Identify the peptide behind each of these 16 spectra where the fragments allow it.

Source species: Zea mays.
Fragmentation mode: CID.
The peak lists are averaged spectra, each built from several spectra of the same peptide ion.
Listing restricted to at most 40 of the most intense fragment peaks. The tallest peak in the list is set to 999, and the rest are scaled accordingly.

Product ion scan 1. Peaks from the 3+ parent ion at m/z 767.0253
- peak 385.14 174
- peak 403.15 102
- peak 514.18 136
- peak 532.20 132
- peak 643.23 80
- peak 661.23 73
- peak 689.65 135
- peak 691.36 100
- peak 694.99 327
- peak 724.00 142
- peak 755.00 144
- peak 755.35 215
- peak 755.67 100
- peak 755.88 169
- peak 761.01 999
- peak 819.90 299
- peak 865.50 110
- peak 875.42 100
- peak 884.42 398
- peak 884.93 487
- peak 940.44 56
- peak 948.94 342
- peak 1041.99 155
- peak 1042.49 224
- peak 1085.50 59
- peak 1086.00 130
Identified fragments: y8 at 865.50; y14++ at 819.90; y15++ at 884.42; y16++ at 948.94; y17++ at 1041.99; y17+++ at 694.99; y18++ at 1085.50; y18+++ at 724.00; b3 at 403.15; b4 at 532.20; b5 at 661.23; y15-H2O++ at 875.42; y16-NH3++ at 940.44; b3-H2O at 385.14; b4-H2O at 514.18; b5-H2O at 643.23; precursor-H2O+++ at 761.01; y15++ iso1 at 884.93; y17++ iso1 at 1042.49; y18++ iso1 at 1086.00
Sequences that fit:
- ESWEEEEEEEKPKPAPVEK, strong, 90%
PTMs: none; Monoisotopic mass: 2298.0540 Da; Bond coverage: 6 of 18; Stretches of unproven order: E6-K11, P12-K19

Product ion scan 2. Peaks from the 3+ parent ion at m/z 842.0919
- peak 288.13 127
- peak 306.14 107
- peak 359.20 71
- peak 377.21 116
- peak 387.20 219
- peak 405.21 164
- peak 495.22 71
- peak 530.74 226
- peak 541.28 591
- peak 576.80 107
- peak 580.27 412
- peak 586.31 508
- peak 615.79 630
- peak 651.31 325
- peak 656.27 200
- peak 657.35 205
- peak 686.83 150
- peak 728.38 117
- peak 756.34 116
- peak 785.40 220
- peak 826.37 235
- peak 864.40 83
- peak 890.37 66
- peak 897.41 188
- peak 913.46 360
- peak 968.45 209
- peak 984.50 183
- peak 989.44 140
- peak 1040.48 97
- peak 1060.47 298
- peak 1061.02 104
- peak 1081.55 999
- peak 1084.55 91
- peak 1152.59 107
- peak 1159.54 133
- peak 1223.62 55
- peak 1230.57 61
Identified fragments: y6 at 586.31; y7 at 657.35; y8 at 728.38; y9 at 785.40; y11 at 913.46; y12 at 984.50; y13 at 1081.55; y13++ at 541.28; y14 at 1152.59; y14++ at 576.80; y15 at 1223.62; b3 at 306.14; b4 at 405.21; b10 at 890.37; b11 at 989.44; b12 at 1060.47; b13 at 1159.54; b14 at 1230.57; b3-H2O at 288.13; b4-H2O at 387.20; a4 at 377.21
Sequences that fit:
- FASVPC[Carbamidomethyl]GGGGVAVAAAAPAAGGAAPAAEAK, very strong, 99%
PTMs: carbamidomethylation on C6; Monoisotopic mass: 2523.2540 Da; Bond coverage: 16 of 29; Stretches of unproven order: F1-S3, P5-G10, A20-G21, P25-K30

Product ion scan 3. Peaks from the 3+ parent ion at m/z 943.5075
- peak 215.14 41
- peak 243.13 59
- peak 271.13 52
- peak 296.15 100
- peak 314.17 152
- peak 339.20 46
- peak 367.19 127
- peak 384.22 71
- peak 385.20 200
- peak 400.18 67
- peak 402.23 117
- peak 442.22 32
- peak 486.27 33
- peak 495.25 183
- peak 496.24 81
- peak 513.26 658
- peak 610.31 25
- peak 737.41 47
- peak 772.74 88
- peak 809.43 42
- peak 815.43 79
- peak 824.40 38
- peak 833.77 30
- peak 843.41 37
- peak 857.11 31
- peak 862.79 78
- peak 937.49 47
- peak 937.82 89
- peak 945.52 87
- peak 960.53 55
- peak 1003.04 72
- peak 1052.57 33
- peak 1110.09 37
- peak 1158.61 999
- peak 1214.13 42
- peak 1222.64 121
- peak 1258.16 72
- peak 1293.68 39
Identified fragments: y8 at 960.53; y14++ at 737.41; y18++ at 945.52; y19++ at 1003.04; y20++ at 1052.57; y21++ at 1110.09; y22++ at 1158.61; y23++ at 1222.64; y24++ at 1258.16; y25++ at 1293.68; y25+++ at 862.79; b2 at 243.13; b3 at 314.17; b4 at 385.20; b5 at 513.26; b6 at 610.31; b8 at 824.40; y23-NH3++ at 1214.13; b3-H2O at 296.15; b4-H2O at 367.19; b5-H2O at 495.25; a2 at 215.14; precursor-H2O+++ at 937.49; precursor-NH3+++ at 937.82; int(AAQ) at 271.13; int(LAAQ) at 384.22; b5-H2O iso1 at 496.24
Sequences that fit:
- ELAAQPDVDGFLVGGASLKPEFVDIIK, strong, 90%
PTMs: none; Monoisotopic mass: 2827.5008 Da; Bond coverage: 10 of 26; Stretches of unproven order: E1-L2, G10-V13, G14-K19, P20-K27

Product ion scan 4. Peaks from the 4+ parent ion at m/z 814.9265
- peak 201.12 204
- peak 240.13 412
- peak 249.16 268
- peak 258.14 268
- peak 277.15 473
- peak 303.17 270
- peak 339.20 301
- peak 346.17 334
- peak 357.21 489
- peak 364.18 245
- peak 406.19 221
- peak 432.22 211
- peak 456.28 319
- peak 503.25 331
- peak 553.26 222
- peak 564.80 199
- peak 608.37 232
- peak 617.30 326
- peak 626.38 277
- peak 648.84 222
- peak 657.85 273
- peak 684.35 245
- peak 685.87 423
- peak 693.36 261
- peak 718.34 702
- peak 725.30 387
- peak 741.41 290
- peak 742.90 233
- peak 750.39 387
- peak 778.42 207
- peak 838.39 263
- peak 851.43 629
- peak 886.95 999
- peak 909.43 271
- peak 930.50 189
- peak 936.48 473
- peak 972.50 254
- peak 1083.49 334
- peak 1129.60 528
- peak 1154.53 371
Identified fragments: y3 at 303.17; y4 at 432.22; y5 at 503.25; y6 at 617.30; y7 at 718.34; y9 at 930.50; y11++ at 564.80; y14++ at 685.87; y15++ at 750.39; y17++ at 851.43; y18++ at 886.95; y19++ at 936.48; b2 at 258.14; b3 at 357.21; b4 at 456.28; b6 at 626.38; b7 at 741.41; b13++ at 657.85; b14++ at 693.36; b15++ at 742.90; b16++ at 778.42; b2-H2O at 240.13; b3-H2O at 339.20; b6-H2O at 608.37; b13-H2O++ at 648.84; b14-H2O++ at 684.35; int(VT) at 201.12
Sequences that fit:
- EKVVGIDLGTTNSAVAAMEGGKPTIVTNAEGAR, very strong, 99%
PTMs: none; Monoisotopic mass: 3255.6769 Da; Bond coverage: 18 of 32; Stretches of unproven order: E1-K2, G5-I6, L8-S13, A17-M18, G20-K22, P23-T24, I25-V26, G31-R33

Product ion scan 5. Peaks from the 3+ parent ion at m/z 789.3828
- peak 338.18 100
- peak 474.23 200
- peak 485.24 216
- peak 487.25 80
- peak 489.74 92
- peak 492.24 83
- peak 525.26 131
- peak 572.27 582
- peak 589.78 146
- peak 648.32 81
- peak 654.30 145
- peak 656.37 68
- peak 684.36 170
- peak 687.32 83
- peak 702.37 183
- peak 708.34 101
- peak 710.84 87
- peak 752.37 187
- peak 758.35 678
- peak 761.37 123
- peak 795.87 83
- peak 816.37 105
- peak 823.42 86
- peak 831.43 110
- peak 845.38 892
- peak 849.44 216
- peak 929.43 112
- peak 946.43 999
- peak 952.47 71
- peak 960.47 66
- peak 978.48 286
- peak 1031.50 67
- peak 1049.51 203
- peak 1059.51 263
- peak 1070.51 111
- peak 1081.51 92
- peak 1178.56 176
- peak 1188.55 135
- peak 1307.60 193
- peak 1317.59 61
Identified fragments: y2 at 338.18; y3 at 485.24; y4 at 572.27; y5 at 758.35; y6 at 845.38; y7 at 946.43; y8 at 1059.51; y9 at 1188.55; y10 at 1317.59; y18++ at 1070.51; b5 at 492.24; b7 at 702.37; b8 at 849.44; b9 at 978.48; b10 at 1049.51; b11 at 1178.56; b12 at 1307.60; b5-H2O at 474.23; b7-H2O at 684.36; b8-H2O at 831.43; b9-H2O at 960.47; b10-H2O at 1031.50; int(PLFE) at 487.25; int(PLFEAE) at 687.32
Sequences that fit:
- EPPPAPLFEAEELTSWSFYR, very strong, 98%
PTMs: none; Monoisotopic mass: 2365.1267 Da; Bond coverage: 14 of 19; Stretches of unproven order: E1-P2, P3-A5, P6-L7, Y19-R20

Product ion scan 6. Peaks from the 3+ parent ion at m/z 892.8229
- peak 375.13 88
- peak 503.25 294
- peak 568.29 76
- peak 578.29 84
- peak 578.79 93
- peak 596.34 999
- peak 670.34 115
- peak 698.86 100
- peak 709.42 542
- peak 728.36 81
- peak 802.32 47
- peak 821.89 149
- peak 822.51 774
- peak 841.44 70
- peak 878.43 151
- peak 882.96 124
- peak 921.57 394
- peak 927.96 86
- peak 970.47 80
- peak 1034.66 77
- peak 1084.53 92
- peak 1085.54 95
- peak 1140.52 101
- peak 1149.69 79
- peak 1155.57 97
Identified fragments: y6 at 596.34; y7 at 709.42; y8 at 822.51; y9 at 921.57; y10 at 1034.66; y11 at 1149.69; b5 at 503.25; b7 at 728.36; b8 at 841.44; b9 at 970.47; b10 at 1084.53; b11 at 1155.57; int(AGMD) at 375.13; b10 iso1 at 1085.54
Sequences that fit:
- GFLGQPQLENALAGMDLVIIPAGVPR, strong, 90%
PTMs: none; Monoisotopic mass: 2675.4469 Da; Bond coverage: 12 of 25; Stretches of unproven order: G1-Q5, P6-Q7, L12-M15, P21-R26

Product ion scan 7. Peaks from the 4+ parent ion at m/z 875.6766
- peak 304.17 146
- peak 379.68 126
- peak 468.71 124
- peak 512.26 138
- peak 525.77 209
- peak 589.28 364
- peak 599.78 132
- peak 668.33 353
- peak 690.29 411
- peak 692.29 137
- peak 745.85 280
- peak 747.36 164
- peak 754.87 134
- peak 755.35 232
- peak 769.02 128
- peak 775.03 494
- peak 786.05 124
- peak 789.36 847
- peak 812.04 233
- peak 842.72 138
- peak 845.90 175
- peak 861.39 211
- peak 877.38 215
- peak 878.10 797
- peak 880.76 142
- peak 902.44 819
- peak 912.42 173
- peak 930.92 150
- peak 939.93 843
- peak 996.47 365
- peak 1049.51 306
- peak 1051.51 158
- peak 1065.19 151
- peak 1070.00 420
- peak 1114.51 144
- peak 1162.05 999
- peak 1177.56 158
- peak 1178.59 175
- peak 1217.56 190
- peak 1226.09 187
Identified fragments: y6 at 755.35; y13++ at 745.85; y15++ at 845.90; y17++ at 939.93; y18++ at 996.47; y19++ at 1070.00; y21++ at 1162.05; y21+++ at 775.03; y22++ at 1226.09; b2 at 304.17; b5 at 690.29; b6 at 789.36; b7 at 902.44; b8 at 1049.51; b9 at 1177.56; b9++ at 589.28; b12++ at 754.87; y17-H2O++ at 930.92; y22-NH3++ at 1217.56
Sequences that fit:
- FRC[Carbamidomethyl]PEVLFQPSFIGMEAPGIHETTYNSIMK, strong, 90%
PTMs: carbamidomethylation on C3; Monoisotopic mass: 3498.6774 Da; Bond coverage: 12 of 29; Stretches of unproven order: F1-R2, C3-E5, P10-S11, G14-M15, E16-A17, P18-T24, Y25-K30

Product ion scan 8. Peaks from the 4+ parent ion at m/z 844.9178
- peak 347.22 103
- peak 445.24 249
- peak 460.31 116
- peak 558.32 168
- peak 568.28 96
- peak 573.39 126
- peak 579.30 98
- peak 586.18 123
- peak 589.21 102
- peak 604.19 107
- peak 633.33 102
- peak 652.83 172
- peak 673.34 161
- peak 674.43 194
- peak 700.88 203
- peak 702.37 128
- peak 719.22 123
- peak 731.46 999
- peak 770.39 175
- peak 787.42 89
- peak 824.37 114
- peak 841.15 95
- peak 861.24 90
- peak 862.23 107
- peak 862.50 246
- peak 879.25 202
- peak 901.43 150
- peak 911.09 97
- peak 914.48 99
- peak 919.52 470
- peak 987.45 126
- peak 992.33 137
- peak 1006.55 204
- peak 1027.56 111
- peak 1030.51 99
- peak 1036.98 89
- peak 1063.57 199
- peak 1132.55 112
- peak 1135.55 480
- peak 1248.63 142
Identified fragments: y6 at 633.33; y7 at 770.39; y8 at 901.43; y18++ at 987.45; y19++ at 1036.98; b10++ at 579.30; b11++ at 652.83; b12++ at 702.37
Sequences that fit:
- FSINGKPIYHFVGTSTFSEYTVMHVGC[Carbamidomethyl]VAK, weak, 60%

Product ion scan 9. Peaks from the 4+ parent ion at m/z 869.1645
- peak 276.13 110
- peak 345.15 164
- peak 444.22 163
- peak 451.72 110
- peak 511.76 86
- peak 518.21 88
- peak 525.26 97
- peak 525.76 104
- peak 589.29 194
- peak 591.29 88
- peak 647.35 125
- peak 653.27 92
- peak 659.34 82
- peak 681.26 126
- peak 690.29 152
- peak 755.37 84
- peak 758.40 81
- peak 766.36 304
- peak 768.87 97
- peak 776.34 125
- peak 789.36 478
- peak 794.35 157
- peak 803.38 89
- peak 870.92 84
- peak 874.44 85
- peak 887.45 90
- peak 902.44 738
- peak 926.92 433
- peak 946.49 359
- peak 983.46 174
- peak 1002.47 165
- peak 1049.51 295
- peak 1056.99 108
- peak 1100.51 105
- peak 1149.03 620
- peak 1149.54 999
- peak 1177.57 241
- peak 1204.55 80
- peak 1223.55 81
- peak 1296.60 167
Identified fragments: y6 at 755.37; y10 at 1223.55; y17++ at 926.92; y18++ at 983.46; y19++ at 1056.99; y20++ at 1100.51; y21++ at 1149.03; y21+++ at 766.36; b5 at 690.29; b6 at 789.36; b7 at 902.44; b7++ at 451.72; b8 at 1049.51; b8++ at 525.26; b9 at 1177.57; b9++ at 589.29; y22-NH3++ at 1204.55; a7 at 874.44; int(FQ) at 276.13; b8++ iso1 at 525.76; y21++ iso1 at 1149.54
Sequences that fit:
- FRC[Carbamidomethyl]PEVLFQPSM[Oxidation]IGMEAAGIHETTYNSIMK, strong, 85%
PTMs: carbamidomethylation on C3 and oxidation on M12; Monoisotopic mass: 3472.6288 Da; Bond coverage: 11 of 29; Stretches of unproven order: F1-E5, G14-I20, H21-T24, Y25-K30

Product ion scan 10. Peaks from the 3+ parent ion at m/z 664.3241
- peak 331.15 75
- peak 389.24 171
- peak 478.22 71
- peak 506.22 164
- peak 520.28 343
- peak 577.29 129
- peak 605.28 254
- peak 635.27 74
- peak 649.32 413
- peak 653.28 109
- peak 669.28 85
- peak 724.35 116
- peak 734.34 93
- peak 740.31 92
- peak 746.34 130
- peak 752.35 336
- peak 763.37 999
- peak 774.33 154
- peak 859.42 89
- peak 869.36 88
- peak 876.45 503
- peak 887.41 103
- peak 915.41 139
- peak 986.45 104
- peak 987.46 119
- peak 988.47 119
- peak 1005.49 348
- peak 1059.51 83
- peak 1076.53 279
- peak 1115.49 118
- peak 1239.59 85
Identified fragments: y3 at 389.24; y4 at 520.28; y5 at 649.32; y6 at 763.37; y7 at 876.45; y8 at 1005.49; y9 at 1076.53; y10 at 1239.59; b5 at 506.22; b6 at 605.28; b7 at 752.35; b8 at 915.41; b9 at 986.45; b10 at 1115.49; y6-NH3 at 746.34; y7-NH3 at 859.42; y8-NH3 at 988.47; y9-NH3 at 1059.51; b7-H2O at 734.34; a5 at 478.22; a6 at 577.29; a7 at 724.35; a8 at 887.41; b9 iso1 at 987.46
Sequences that fit:
- FVSDGVFYAELNEMLTR, very strong, 99%
PTMs: none; Monoisotopic mass: 1989.9506 Da; Bond coverage: 10 of 16; Stretches of unproven order: F1-G5, L15-R17

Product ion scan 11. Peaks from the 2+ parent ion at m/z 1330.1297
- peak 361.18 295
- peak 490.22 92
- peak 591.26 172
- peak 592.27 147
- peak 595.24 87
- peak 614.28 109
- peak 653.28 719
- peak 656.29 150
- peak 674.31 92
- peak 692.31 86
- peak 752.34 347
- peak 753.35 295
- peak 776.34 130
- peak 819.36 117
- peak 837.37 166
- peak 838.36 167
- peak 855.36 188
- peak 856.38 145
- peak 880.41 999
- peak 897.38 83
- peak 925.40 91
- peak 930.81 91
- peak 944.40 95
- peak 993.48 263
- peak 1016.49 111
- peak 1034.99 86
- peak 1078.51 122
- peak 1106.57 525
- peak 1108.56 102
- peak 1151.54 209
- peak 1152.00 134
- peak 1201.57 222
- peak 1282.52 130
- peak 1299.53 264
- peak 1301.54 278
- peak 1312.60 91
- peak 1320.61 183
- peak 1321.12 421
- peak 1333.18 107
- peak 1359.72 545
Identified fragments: y3 at 361.18; y4 at 490.22; y5 at 653.28; y6 at 752.34; y7 at 880.41; y8 at 993.48; y9 at 1106.57; y12 at 1359.72; y18++ at 1034.99; y19++ at 1078.51; y20++ at 1152.00; y21++ at 1201.57; b5 at 591.26; b6 at 692.31; b7 at 855.36; b6-H2O at 674.31; b7-H2O at 837.37; b7-NH3 at 838.36; b8-NH3 at 925.40; b11-H2O at 1282.52; precursor-H2O++ at 1321.12; y6 iso1 at 753.35
Sequences that fit:
- EQVFSTYSDN[Deamidated]QPGVLIQVYEGER, weak, 55%
- EQVFSTYSDNQ[Deamidated]PGVLIQVYEGER, weak, 45%
These differ only in where the modification sits.

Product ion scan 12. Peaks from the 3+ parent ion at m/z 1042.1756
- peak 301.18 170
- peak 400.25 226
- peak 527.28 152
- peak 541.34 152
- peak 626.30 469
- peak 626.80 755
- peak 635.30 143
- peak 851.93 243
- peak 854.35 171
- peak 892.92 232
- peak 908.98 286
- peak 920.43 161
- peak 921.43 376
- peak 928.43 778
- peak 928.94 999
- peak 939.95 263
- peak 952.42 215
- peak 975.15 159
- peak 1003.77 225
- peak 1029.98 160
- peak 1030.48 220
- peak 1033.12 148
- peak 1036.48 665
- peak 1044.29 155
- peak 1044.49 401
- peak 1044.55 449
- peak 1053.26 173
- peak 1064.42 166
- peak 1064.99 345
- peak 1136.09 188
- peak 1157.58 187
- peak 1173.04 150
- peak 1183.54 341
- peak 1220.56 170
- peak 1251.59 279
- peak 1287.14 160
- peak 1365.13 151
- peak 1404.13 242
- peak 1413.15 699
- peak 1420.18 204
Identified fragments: y3 at 301.18; y4 at 400.25; y11++ at 635.30; y17++ at 939.95; b17++ at 892.92; b18++ at 928.43; b20++ at 1064.99; y11-H2O at 1251.59; y11-H2O++ at 626.30; y11-NH3++ at 626.80; b22-H2O++ at 1173.04; b26-NH3++ at 1404.13; precursor-NH3+++ at 1036.48; b18++ iso1 at 928.94
Sequences that fit:
- GPLENLADHLADPVNNNAW[Oxidation]AYATNFVPGK, very weak, 30%
- GPLENLADHIADPVNNNAW[Oxidation]AYATNFVPGK, very weak, 30%
I/L variants: identical fragment masses.

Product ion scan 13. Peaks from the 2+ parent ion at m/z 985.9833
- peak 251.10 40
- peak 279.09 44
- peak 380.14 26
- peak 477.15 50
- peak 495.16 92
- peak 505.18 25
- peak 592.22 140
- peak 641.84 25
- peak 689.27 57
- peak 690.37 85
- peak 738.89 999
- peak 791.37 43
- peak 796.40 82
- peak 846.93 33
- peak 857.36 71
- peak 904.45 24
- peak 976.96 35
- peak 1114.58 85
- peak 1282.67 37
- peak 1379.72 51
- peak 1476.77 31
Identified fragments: y7 at 791.37; y8 at 904.45; y10 at 1114.58; y12 at 1282.67; y12++ at 641.84; y13 at 1379.72; y13++ at 690.37; y14 at 1476.77; y14++ at 738.89; y15++ at 796.40; y16++ at 846.93; b2 at 279.09; b3 at 380.14; b4 at 495.16; b5 at 592.22; b6 at 689.27; b8 at 857.36; b4-H2O at 477.15; a2 at 251.10; precursor-H2O++ at 976.96
Sequences that fit:
- DYTDPPPAPLIDADELTK, strong, 90%
PTMs: none; Monoisotopic mass: 1969.9521 Da; Bond coverage: 8 of 17; Stretches of unproven order: D1-Y2, P7-A8, P9-L10, D12-K18

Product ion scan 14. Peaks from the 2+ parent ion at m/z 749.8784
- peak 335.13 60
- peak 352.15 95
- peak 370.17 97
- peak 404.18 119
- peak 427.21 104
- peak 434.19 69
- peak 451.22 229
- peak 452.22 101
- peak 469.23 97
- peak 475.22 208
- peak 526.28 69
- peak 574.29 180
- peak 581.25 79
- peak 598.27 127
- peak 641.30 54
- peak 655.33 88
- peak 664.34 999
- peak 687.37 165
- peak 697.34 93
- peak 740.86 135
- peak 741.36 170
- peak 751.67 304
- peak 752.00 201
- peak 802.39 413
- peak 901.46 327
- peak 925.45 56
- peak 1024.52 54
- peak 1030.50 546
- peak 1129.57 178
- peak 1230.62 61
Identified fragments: y4 at 404.18; y5 at 475.22; y6 at 574.29; y7 at 687.37; y8 at 802.39; y9 at 901.46; y10 at 1030.50; y11 at 1129.57; y12 at 1230.62; y13++ at 664.34; b4 at 370.17; b5 at 469.23; b6 at 598.27; b7 at 697.34; b9 at 925.45; b10 at 1024.52; y13-H2O++ at 655.33; b4-H2O at 352.15; b6-NH3 at 581.25; precursor-H2O++ at 740.86; precursor-NH3++ at 741.36; int(PTVE) at 427.21; int(PTVEV) at 526.28; int(PTVEVD) at 641.30
Sequences that fit:
- GNPTVEVDLVAGDGR, very strong, 99%
PTMs: none; Monoisotopic mass: 1497.7423 Da; Bond coverage: 10 of 14; Stretches of unproven order: G1-N2, G12-R15

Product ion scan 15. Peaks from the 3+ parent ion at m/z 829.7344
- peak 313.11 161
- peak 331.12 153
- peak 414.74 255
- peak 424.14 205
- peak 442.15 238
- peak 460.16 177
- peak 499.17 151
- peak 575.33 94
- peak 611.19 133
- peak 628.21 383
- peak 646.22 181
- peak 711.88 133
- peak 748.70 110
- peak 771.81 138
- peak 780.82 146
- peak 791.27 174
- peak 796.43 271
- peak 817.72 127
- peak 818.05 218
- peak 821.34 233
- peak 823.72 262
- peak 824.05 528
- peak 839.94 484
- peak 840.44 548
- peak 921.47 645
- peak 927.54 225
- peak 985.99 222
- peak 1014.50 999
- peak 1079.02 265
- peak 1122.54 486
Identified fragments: y5 at 575.33; y8++ at 414.74; y9 at 927.54; y15++ at 796.43; y16++ at 839.94; y17++ at 921.47; y18++ at 985.99; y19++ at 1014.50; y20++ at 1079.02; y21++ at 1122.54; y21+++ at 748.70; b3 at 331.12; b4 at 460.16; b6 at 646.22; b14++ at 780.82; b3-H2O at 313.11; b4-H2O at 442.15; b5-H2O at 499.17; b6-H2O at 628.21; b7-H2O at 791.27; b14-H2O++ at 771.81; b15-H2O++ at 821.34; precursor-H2O+++ at 823.72; precursor-NH3+++ at 824.05; y16++ iso1 at 840.44
Sequences that fit:
- ENSEGEYSGLEHEVVPGVVESLK, strong, 90%
PTMs: none; Monoisotopic mass: 2486.1813 Da; Bond coverage: 10 of 22; Stretches of unproven order: E1-N2, G9-V14, P16-V18, V19-K23

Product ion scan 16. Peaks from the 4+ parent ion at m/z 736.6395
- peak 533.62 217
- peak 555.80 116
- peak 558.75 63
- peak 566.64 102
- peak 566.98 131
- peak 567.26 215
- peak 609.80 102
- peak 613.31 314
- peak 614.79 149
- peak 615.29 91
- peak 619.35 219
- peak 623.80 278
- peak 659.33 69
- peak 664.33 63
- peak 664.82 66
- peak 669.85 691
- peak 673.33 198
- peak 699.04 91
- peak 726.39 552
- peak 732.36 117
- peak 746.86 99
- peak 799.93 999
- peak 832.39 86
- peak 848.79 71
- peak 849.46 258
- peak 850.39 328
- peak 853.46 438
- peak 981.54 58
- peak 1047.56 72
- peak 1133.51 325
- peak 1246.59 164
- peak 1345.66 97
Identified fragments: y5 at 619.35; y7 at 853.46; y8 at 981.54; y9++ at 555.80; y10++ at 613.31; y11++ at 669.85; y12++ at 726.39; y13++ at 799.93; y13+++ at 533.62; y14++ at 849.46; y14+++ at 566.64; y18++ at 1047.56; b8 at 850.39; b11 at 1133.51; b11++ at 567.26; b12 at 1246.59; b12++ at 623.80; b13 at 1345.66; b13++ at 673.33; b14++ at 746.86; b8-H2O at 832.39; b11-NH3++ at 558.75; b12-H2O++ at 614.79; b12-NH3++ at 615.29; b13-H2O++ at 664.33; b13-NH3++ at 664.82; y14+++ iso1 at 566.98
Sequences that fit:
- GNETPHTIPADLVFIIDEKPHPVFTR, strong, 90%
PTMs: none; Monoisotopic mass: 2942.5290 Da; Bond coverage: 11 of 25; Stretches of unproven order: G1-I8, P9-D11, P20-H21, P22-R26